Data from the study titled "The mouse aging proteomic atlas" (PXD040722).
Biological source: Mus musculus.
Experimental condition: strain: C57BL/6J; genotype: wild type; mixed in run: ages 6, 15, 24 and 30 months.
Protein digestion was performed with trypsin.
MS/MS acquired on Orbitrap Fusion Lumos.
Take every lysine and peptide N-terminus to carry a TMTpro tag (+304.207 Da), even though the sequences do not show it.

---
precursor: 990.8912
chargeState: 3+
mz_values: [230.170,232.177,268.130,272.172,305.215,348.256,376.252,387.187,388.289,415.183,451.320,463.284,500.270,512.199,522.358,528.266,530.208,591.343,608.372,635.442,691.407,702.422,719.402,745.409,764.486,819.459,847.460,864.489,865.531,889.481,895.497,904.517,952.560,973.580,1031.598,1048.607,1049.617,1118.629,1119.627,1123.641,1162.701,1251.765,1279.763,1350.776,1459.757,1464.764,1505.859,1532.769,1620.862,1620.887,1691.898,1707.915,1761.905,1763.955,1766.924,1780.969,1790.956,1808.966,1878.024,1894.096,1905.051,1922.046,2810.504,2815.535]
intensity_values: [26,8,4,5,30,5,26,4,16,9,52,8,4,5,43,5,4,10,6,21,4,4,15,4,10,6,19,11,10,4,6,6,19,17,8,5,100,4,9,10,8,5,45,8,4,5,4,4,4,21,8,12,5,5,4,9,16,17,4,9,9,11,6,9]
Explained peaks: {"451.320": "y1", "522.358": "y2", "635.442": "y3", "764.486": "y4", "865.531": "y5", "952.560": "y6", "1049.617": "y7", "1162.701": "y8", "1350.776": "y10", "1691.898": "y13", "376.252": "b1", "463.284": "b2", "591.343": "b3", "719.402": "b4", "847.460": "b5", "1279.763": "b6", "1505.859": "b8", "1620.887": "b9", "1707.915": "b10", "1808.966": "b11", "1922.046": "b12", "1031.598": "y7-H2O", "1790.956": "b11-H2O", "348.256": "a1", "691.407": "a4", "1251.765": "a6", "1780.969": "a11", "415.183": "internal PSTE", "528.266": "internal PSTEL", "530.208": "internal PEDST", "305.215": "whole tag"}
Potential peptides:
* ASQQQKPEDSTIPSTELAK (confidence 0.99)
Formula: C110[13C]21H219N27[15N]6O43; Calculated monoisotopic mass: 2969.6491 Da; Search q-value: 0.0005; Neutral mass: 2969.652 Da; Order not shown by the fragments: P7-E8